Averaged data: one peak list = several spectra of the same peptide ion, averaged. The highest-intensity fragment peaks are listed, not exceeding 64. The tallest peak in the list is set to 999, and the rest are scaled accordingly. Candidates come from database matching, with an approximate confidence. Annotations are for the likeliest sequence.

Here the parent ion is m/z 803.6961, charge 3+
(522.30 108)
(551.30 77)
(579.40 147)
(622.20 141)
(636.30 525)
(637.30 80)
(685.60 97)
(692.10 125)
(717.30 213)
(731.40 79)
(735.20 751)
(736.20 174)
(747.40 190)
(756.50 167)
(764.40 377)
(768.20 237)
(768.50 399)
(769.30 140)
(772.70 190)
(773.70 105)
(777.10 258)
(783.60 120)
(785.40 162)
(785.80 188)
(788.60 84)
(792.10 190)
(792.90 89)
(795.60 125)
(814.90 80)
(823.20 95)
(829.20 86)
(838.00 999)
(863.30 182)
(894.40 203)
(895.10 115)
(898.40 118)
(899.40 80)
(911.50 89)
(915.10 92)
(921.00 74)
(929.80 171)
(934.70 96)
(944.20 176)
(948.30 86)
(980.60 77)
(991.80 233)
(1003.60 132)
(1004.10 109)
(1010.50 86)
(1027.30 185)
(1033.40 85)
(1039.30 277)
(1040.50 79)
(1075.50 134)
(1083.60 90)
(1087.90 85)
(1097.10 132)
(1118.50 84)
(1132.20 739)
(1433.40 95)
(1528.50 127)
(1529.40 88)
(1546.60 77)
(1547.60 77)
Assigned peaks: y15 2+ (838.00) | b7 (735.20) | b21 2+ (1132.20) | y6 (636.30) | y7 (764.40) | y19 2+ (1039.30) | b13 2+ or b7-H2O (717.30) | y16 2+ (894.40) | y7-NH3 or y14-H2O 2+ (747.40) | b9 (1027.30) | y8 (863.30) | b7 isotope (736.20) | y17 2+ (929.80) | y14 2+ (756.50) | y5 (579.40) | b6 (622.20) | b20 2+ (1075.50) | y18 2+ (1003.60) | y13 2+ (692.10) | b8 (898.40) | y4 (522.30) | b13 (1433.40) | b15 2+ (823.20) | y10 (1033.40) | b8 isotope (899.40) | y6 isotope (637.30) | b14 (1546.60) | b14 isotope (1547.60) | b5 (551.30) | y17-H2O 2+ (921.00)
First choice: GC[+57.0215]DAFAIYEGYEGLVQGGDM[+15.9949]IK
Estimated confidence: 0.99
Modified residues: carbamidomethylation on C2 and oxidation on M20
Monoisotopic mass: 2408.0664 Da
Intensity explained: 60%
Bond coverage: 16 of 21
Protein: ATP-dependent 6-phosphofructokinase (pfk1, O42938)
Residues: 224-245

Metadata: The sample analysed here came from Schizosaccharomyces pombe. Fragmented using CID. Fragment m/z values are accurate only to about 0.5.